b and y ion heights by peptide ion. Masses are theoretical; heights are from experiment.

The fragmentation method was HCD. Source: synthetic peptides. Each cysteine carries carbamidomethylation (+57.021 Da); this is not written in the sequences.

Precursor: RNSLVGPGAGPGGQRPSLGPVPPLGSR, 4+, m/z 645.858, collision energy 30
175.119	30	y1
265.158	60	y5(2+)
313.685	689	y6(2+)
314.182	270	b6(2+)
319.172	20	y3
358.183	20	b3
362.709	50	b7(2+)
391.219	160	b8(2+)
411.745	20	y8(2+)
426.738	120	b9(2+)
432.257	40	y4
455.249	60	b10(2+)
471.267	120	b4
529.309	300	y5
557.981	200	y17(3+)
570.336	320	b5
576.988	30	y18(3+)
626.362	949	y6
627.357	769	b6
652.025	160	y21(3+)
652.357	180	b21(3+)
671.033	50	y22(3+)
702.876	30	b15(2+)
725.430	40	y7
730.920	40	y14(2+)
759.431	80	y15(2+)
781.432	330	b8
787.942	200	y16(2+)
794.919	20	b17(2+)
822.483	70	y8
836.468	999	y17(2+)
851.461	90	b18(2+)
852.469	250	b9
864.979	629	y18(2+)
879.505	40	y9
879.972	470	b19(2+)
900.497	100	y19(2+)
909.490	400	b10
929.008	140	y20(2+)
977.534	40	y21(2+)
978.032	250	b21(2+)
1006.045	50	y22(2+)
1006.543	40	b11
1176.674	20	y12

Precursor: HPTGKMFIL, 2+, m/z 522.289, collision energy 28
132.102	220	y1
235.119	999	b2
245.186	330	y2
326.665	30	b6(2+)
400.200	370	b7(2+)
453.760	969	y8(2+)
456.742	889	b8(2+)
521.283	90	b5
651.390	50	y5
652.324	130	b6
708.411	140	y6
799.392	390	b7
809.459	360	y7
906.512	849	y8
912.476	110	b8

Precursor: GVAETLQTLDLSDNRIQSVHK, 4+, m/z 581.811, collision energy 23
157.097	260	b2
228.134	80	b3
284.172	20	y2
299.669	10	y5(2+)
357.177	50	b4
432.905	30	y11(3+)
458.225	60	b5
471.248	20	y12(3+)
491.283	60	y8(2+)
508.942	50	y13(3+)
542.625	30	y14(3+)
548.797	80	y9(2+)
571.309	80	b6
585.311	60	y15(3+)
592.313	350	y10(2+)
598.331	30	y5
623.006	50	y16(3+)
648.855	240	y11(2+)
656.688	110	y17(3+)
699.367	80	b7
699.703	110	y18(3+)
706.368	999	y12(2+)
723.382	270	y19(3+)
762.910	250	y13(2+)
800.415	90	b8
813.434	410	y14(2+)
877.463	180	y15(2+)
934.005	60	y16(2+)
984.529	100	y17(2+)
1028.526	40	b10

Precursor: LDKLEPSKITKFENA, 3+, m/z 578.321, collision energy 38
204.098	662	y2
229.118	500	b2
300.174	41	b5(2+)
333.140	92	y3
348.700	41	b6(2+)
357.213	805	b3
456.263	51	b8(2+)
470.297	764	b4
475.769	122	y8(2+)
480.209	173	y4
512.805	51	b9(2+)
519.285	153	y9(2+)
567.811	489	y10(2+)
599.340	999	b5
608.304	438	y5
627.377	51	b11(2+)
632.333	51	y11(2+)
688.875	82	y12(2+)
696.393	41	b6
709.352	846	y6
752.922	92	y13(2+)
765.432	163	b13(2+)
783.425	163	b7
810.436	102	y14(2+)
822.436	428	y7
911.520	122	b8
950.531	133	y8
1037.563	92	y9
1134.615	336	y10
1263.658	51	y11

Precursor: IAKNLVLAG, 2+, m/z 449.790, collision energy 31
147.076	999	y2
185.128	509	b2
260.160	190	y3
313.223	210	b3
320.213	100	b6(2+)
427.266	240	b4
540.350	529	b5
639.419	959	b6
714.451	110	y7
752.503	290	b7

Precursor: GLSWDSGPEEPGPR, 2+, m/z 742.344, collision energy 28
171.113	160	b2
175.119	20	y1
258.145	150	b3
272.172	20	y2
329.193	40	y3
391.196	30	y7(2+)
419.706	10	y8(2+)
426.246	719	y4
444.224	10	b4
463.222	20	y9(2+)
555.289	150	y5
559.251	50	b5
613.775	80	y11(2+)
646.283	20	b6
657.291	60	y12(2+)
684.331	30	y6
703.305	20	b7
781.384	529	y7
838.405	639	y8
925.437	899	y9
929.400	10	b9
1040.464	999	y10
1058.443	30	b10
1226.544	170	y11
1313.576	140	y12

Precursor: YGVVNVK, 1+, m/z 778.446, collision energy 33
147.113	290	y1
221.092	390	b2
246.181	220	y2
320.160	999	b3
360.224	739	y3
419.229	160	b4
459.293	450	y4
533.272	430	b5
558.361	80	y5
632.340	240	b6

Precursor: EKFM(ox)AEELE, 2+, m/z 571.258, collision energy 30
148.060	999	y1
258.145	30	b2
261.145	420	y2
405.213	40	b3
519.230	30	y4
552.249	60	b4
623.286	50	b5
752.328	90	b6
881.371	509	b7
994.455	170	b8

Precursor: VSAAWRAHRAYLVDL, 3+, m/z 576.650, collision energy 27
132.102	270	y1
187.108	150	b2
247.129	390	y2
258.145	10	b3
518.283	10	b9(2+)
529.293	20	y9(2+)
635.334	70	b11(2+)
671.362	10	b6
691.876	400	b12(2+)
700.383	50	y11(2+)
735.902	110	y12(2+)
741.410	799	b13(2+)
742.399	150	b7
771.420	470	y13(2+)
798.923	999	b14(2+)
814.936	719	y14(2+)

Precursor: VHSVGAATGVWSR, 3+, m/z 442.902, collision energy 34
175.119	290	y1
224.619	20	y3(2+)
237.135	270	b2
262.151	230	y2
274.153	30	y4(2+)
276.150	20	b6(2+)
324.167	120	b3
353.188	100	y6(2+)
423.235	20	b4
424.225	20	y8(2+)
448.230	999	y3
480.257	100	b5
533.277	80	b11(2+)
547.299	220	y4
551.294	320	b6
604.320	639	y5
622.331	150	b7
705.368	180	y6
776.405	20	y7
780.400	50	b9